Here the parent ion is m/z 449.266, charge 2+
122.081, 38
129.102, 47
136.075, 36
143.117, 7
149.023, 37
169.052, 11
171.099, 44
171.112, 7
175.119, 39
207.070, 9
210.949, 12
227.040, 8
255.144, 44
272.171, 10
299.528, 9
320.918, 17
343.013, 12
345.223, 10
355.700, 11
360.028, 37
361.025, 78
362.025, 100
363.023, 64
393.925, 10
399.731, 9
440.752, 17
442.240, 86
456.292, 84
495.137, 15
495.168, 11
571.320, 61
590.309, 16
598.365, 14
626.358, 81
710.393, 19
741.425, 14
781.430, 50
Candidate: VARDIAPR (99%)
Modified residues: none | Elemental formula: C38H68N14O11 | Calculated monoisotopic mass: 896.5192 Da | Backbone bonds with an ion: 6 of 7 | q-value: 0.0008 | Precursor neutral mass: 896.517 Da
Ion assignments:
143.117  a2
171.112  b2
175.119  y1
255.144  y2-NH3
272.171  y2
355.700  y6-NH3++
399.731  y7++
440.752  prec-NH3++
442.240  b4
456.292  y4
571.320  y5
598.365  a6
626.358  b6
710.393  y6-NH3
781.430  y7-NH3

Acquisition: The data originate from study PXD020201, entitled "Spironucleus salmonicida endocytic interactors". The sample under study is from Spironucleus salmonicida. The study looks at the endocytic system of Giardia lamblia and related metamonads, including clathrin heavy chain (CHC) and light chain across lineages. For Spironucleus salmonicida, HA-tagged CHC interactors were identified by native (non-cross-linked) co-immunoprecipitation, with co-IPs from non-transgenic wild-type parasites as controls. Sample details: extract: native anti-HA co-immunoprecipitation eluate. Proteins were subjected to digestion with trypsin. Acquisition was done on Orbitrap Fusion Lumos.